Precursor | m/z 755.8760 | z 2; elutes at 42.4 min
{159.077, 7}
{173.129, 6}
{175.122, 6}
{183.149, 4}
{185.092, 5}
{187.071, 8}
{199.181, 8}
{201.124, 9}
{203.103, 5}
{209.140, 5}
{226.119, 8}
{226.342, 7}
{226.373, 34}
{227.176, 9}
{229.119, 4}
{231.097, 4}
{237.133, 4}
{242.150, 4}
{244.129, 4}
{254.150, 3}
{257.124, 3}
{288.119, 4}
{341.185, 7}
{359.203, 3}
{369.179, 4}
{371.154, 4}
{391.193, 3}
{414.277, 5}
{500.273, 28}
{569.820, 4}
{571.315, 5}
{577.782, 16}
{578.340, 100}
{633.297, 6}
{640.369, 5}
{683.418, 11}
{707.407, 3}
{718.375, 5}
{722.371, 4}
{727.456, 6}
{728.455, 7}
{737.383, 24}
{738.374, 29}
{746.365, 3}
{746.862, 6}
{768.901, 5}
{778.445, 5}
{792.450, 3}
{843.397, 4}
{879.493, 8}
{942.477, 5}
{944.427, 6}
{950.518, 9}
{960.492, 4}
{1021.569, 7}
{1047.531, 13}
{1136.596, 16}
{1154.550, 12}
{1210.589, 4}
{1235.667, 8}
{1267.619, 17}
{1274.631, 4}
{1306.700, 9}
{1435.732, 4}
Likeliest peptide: DKGYSELDIVSER
Assignment confidence: 90%
Mods: none | Elemental formula: C64H103N17O25 | Monoisotopic mass: 1509.7311 Da | Mass error: +4.2 ppm | Backbone bonds with an ion: 7 of 12 | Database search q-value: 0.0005 | Protein: Spermatogenesis-associated protein 2 (SPATA2, Q9UM82) | Protein's organism: Homo sapiens | Residues the ladder does not order: D1-K2, E6-L7, D8-V10, S11-E12
Peaks accounted for:
{159.077, 7} unassigned
{173.129, 6} unassigned
{175.122, 6} y1
{183.149, 4} unassigned
{185.092, 5} unassigned
{187.071, 8} unassigned
{199.181, 8} unassigned
{201.124, 9} unassigned
{203.103, 5} unassigned
{209.140, 5} unassigned
{226.119, 8} b2-H2O
{226.342, 7} unassigned
{226.373, 34} unassigned
{227.176, 9} unassigned
{229.119, 4} unassigned
{231.097, 4} unassigned
{237.133, 4} unassigned
{242.150, 4} unassigned
{244.129, 4} b2
{254.150, 3} unassigned
{257.124, 3} unassigned
{288.119, 4} unassigned
{341.185, 7} unassigned
{359.203, 3} unassigned
{369.179, 4} unassigned
{371.154, 4} unassigned
{391.193, 3} y3
{414.277, 5} unassigned
{500.273, 28} unassigned
{569.820, 4} unassigned
{571.315, 5} unassigned
{577.782, 16} unassigned
{578.340, 100} unassigned
{633.297, 6} unassigned
{640.369, 5} unassigned
{683.418, 11} unassigned
{707.407, 3} unassigned
{718.375, 5} y6
{722.371, 4} unassigned
{727.456, 6} unassigned
{728.455, 7} unassigned
{737.383, 24} unassigned
{738.374, 29} unassigned
{746.365, 3} unassigned
{746.862, 6} precursor-H2O²⁺
{768.901, 5} unassigned
{778.445, 5} unassigned
{792.450, 3} unassigned
{843.397, 4} unassigned
{879.493, 8} unassigned
{942.477, 5} y8-H2O
{944.427, 6} unassigned
{950.518, 9} unassigned
{960.492, 4} y8
{1021.569, 7} unassigned
{1047.531, 13} y9
{1136.596, 16} unassigned
{1154.550, 12} unassigned
{1210.589, 4} y10
{1235.667, 8} unassigned
{1267.619, 17} y11
{1274.631, 4} unassigned
{1306.700, 9} unassigned
{1435.732, 4} unassigned

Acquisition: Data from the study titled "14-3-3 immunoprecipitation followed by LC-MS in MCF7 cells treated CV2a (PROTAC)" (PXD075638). Origin (species): Homo sapiens. Experimental condition: strain: MCF7; material: cells; extract: pan-14-3-3 immunoprecipitation. For digestion, trypsin was used. Spectra were acquired by HCD fragmentation; the instrument was Orbitrap Exploris 480.